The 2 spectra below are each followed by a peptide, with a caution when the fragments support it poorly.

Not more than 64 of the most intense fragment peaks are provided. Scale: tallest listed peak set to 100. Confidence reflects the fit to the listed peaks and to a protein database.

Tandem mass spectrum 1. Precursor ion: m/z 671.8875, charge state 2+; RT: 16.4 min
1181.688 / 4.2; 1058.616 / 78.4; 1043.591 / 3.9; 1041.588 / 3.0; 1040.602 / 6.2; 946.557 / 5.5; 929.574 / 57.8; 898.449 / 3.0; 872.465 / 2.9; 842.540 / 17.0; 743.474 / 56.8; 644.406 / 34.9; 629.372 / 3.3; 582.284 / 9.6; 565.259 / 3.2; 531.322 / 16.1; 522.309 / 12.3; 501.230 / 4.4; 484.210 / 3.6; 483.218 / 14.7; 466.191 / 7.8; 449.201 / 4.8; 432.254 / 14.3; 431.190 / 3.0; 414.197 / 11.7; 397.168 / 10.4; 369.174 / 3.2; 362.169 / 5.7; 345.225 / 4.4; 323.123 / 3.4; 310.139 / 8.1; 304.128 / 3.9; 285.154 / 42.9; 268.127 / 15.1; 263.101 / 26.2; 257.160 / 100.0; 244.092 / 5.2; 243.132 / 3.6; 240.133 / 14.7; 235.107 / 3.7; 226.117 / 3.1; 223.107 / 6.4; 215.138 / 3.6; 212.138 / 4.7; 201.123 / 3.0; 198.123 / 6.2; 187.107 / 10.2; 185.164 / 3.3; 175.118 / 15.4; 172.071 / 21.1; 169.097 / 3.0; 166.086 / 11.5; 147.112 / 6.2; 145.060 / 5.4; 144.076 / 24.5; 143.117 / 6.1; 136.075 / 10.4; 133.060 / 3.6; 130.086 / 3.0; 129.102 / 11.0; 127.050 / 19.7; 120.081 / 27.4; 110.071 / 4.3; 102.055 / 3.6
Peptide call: [Carbamidomethyl]-NLESVVIVSAVR
Confidence in the match: 0.75
Alternative assignments: none of these - 0.25
Labelled peaks:
| m/z | ion |
|---|---|
| 102.055 | imm(E) |
| 144.076 | a_1 |
| 169.097 | internal-SV-H2O |
| 172.071 | b_1 |
| 175.118 | y_1 |
| 187.107 | internal-SV |
| 215.138 | internal-LE-CO |
| 243.132 | internal-LE |
| 257.160 | a_2 |
| 268.127 | b_2-NH3 |
| 285.154 | b_2 |
| 345.225 | y_3 |
| 397.168 | b_3-NH3 |
| 414.197 | b_3 |
| 432.254 | y_4 |
| 483.218 | b_4-H2O |
| 501.230 | b_4 |
| 531.322 | y_5 |
| 582.284 | b_5-H2O |
| 644.406 | y_6 |
| 743.474 | y_7 |
| 842.540 | y_8 |
| 929.574 | y_9 |
| 1040.602 | y_10-H2O |
| 1041.588 | y_10-NH3 |
| 1058.616 | y_10 |

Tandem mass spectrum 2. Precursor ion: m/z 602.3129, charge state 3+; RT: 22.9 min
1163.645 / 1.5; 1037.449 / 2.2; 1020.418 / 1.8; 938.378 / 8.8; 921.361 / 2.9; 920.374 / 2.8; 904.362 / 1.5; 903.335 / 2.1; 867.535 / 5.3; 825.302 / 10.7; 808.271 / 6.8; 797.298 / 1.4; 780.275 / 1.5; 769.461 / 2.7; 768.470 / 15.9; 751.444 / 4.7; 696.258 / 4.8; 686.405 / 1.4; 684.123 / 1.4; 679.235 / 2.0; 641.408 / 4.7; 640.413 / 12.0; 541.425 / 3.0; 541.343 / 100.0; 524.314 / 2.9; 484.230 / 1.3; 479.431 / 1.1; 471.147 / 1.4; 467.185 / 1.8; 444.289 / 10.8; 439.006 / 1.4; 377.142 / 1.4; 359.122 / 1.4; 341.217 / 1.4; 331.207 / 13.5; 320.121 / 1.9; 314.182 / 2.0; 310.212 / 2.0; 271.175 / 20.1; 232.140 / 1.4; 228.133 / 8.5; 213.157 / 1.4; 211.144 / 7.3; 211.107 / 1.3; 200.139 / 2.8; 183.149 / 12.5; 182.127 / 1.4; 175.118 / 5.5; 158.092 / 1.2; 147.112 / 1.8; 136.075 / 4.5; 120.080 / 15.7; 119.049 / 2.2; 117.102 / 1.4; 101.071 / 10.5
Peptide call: N[Deamidated]GFFNDEIVQVPIVGR
Confidence in the match: 0.95
Alternative assignments: none
Theoretical neutral mass: 1803.9155 Da
Matched intensity: 88%
Labelled peaks:
| m/z | ion |
|---|---|
| 101.071 | imm(Q) |
| 120.080 | imm(F) |
| 158.092 | y_1-NH3 |
| 175.118 | y_1 |
| 183.149 | internal-PI-CO |
| 200.139 | internal-VQ-CO |
| 211.144 | internal-PI |
| 213.157 | internal-IV |
| 228.133 | internal-VQ |
| 232.140 | y_2 |
| 271.175 | y_5 2+ |
| 310.212 | internal-VPI |
| 314.182 | y_3-NH3 |
| 320.121 | b_3 |
| 331.207 | y_3 |
| 341.217 | internal-IVQ |
| 377.142 | internal-FND |
| 444.289 | y_4 |
| 467.185 | b_4 |
| 524.314 | y_5-NH3 |
| 541.343 | y_5 |
| 640.413 | y_6 |
| 679.235 | b_6-NH3 |
| 696.258 | b_6 |
| 751.444 | y_7-NH3 |
| 768.470 | y_7 |
| 808.271 | b_7-NH3 |
| 825.302 | b_7 |
| 867.535 | y_8 |
| 920.374 | b_8-H2O |
| 921.361 | b_8-NH3 |
| 938.378 | b_8 |
| 1020.418 | b_9-NH3 |
| 1037.449 | b_9 |

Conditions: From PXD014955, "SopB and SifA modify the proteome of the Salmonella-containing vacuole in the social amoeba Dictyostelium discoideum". Organisms in this study: Dictyostelium discoideum and Salmonella enterica subsp. enterica serovar Typhimurium str. 14028S. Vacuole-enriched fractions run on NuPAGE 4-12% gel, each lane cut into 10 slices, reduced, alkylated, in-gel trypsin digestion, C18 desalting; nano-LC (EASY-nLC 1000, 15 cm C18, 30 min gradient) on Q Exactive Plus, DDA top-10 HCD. The sample: fraction: gel slice 6. Digestion protease: trypsin. The technique used to fragment the peptides was HCD.